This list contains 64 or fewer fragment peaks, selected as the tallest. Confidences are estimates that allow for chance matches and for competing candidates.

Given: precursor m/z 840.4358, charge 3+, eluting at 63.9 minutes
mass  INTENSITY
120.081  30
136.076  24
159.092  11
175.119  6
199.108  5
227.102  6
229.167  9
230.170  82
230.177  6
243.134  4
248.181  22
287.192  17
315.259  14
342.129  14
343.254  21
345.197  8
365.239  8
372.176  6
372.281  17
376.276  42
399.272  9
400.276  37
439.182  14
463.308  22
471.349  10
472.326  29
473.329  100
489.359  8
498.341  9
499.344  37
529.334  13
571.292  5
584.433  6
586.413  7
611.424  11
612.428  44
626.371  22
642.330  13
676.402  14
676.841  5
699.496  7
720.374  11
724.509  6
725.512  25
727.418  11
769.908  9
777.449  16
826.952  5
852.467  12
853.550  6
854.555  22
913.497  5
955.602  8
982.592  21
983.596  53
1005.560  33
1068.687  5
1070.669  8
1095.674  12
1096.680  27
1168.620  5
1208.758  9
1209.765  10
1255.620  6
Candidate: [+229.1629]-LWFTLDYPPEDWTYSK[+229.1629] (99%)
Elemental formula: C117[13C]8H173N21[15N]2O32; Calculated monoisotopic mass: 2518.2826 Da; Error: +1.2 ppm; Matched intensity: 36%; Backbone bonds with an ion: 11 of 15; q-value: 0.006; Source protein: NADH-cytochrome b5 reductase 1 (Cyb5r1, Q5EB81); Protein's organism: Rattus norvegicus; Neutral mass: 2518.286 Da
Identified fragments:
y1 +K[+229.1629]	376.276
y2 +S	463.308
y3 +Y	626.371
y4 +T	727.418
y5 +W	913.497
b1 +[+229.1629]-L	343.254
b2 +W	529.334
b3 +F	676.402
b4 +T	777.449
b6 +LD	1005.560
b7 +Y	1168.620
a1	315.259
int(PED)	342.129
int(PPED)	439.182
Imm-F	120.081
Imm-Y	136.076
Imm-W	159.092
whole tag	230.170

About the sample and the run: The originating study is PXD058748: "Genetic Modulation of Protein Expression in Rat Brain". Sample organism: Rattus norvegicus. Experimental condition: material: whole brain. Cleaved with trypsin. Instrument: Orbitrap Fusion, HCD.